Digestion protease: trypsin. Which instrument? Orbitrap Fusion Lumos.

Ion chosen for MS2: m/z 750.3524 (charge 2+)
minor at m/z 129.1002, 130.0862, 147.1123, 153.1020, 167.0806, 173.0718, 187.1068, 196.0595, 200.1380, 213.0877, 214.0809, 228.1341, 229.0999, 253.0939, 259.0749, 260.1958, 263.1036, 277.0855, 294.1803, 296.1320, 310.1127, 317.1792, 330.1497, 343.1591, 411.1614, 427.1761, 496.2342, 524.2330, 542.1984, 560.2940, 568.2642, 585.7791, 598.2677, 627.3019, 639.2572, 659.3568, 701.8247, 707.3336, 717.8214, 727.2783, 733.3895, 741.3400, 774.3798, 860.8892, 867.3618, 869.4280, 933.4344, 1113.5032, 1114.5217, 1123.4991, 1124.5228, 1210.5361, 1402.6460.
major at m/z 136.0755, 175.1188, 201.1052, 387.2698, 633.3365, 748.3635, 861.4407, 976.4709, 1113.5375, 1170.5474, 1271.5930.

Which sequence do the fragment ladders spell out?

The precursor at m/z 750.3524 with charge 2+ has a neutral mass of 1498.690 Da.

y fragments, read from the C-terminus, starting with one water and one proton (19.018):
y1 175.1188: +156.1010 = R
y3 387.2698: +212.1510 = possibly L/I + V (order not shown)
y5 633.3365: +246.0667 = possibly D + M (order not shown)
y6 748.3635: +115.0270 = D
y7 861.4407: +113.0772 = L/I
y8 976.4709: +115.0302 = D
y9 1113.5375: +137.0666 = H
y10 1170.5474: +57.0099 = G
y11 1271.5930: +101.0456 = T
y12 1402.6460: +131.0530 = M
Interval from the last y ion to the full peptide (MH+): 97.05 = P

With a proton (1.007) as the starting point, the b ladder from the N-terminus reads:
b2 229.0999: +228.0926 = possibly D + L/I, or E + V, or M + P, or N + N (order not shown)
b3 330.1497: +101.0498 = T
b5 524.2330: +194.0833 = possibly G + H (order not shown)
b6 639.2572: +115.0242 = D
b8 867.3618: +228.1046 = possibly D + L/I, or E + V, or M + P, or N + N (order not shown)

These steps get as far as PMTGHDLD<gap 246.0667><gap 212.1510>R, leaving the gaps open. Leu and Ile weigh the same, so both are written L.

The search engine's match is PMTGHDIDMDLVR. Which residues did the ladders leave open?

MD weighs 246.067, for the gap of 246.0667.
LV weighs 212.152, for the gap of 212.1510.
Whole peptide: calculated 1498.691 Da, measured 1498.690.

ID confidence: secure
Fragment assignments:
y1	175.1188
a2	201.1052
b2	229.0999
int(HD)	253.0939
int(TGH)	296.1320
int(GHD)	310.1127
b3	330.1497
y3	387.2698
int(TGHD)	411.1614
int(MTGH)	427.1761
a5	496.2342
b5	524.2330
y10++	585.7791
y11-H2O++	627.3019
y5	633.3365
b6	639.2572
y12++	701.8247
parent-H2O++	741.3400
y6	748.3635
y7	861.4407
b8	867.3618
y8	976.4709
y9	1113.5375
y10	1170.5474
y11	1271.5930
y12	1402.6460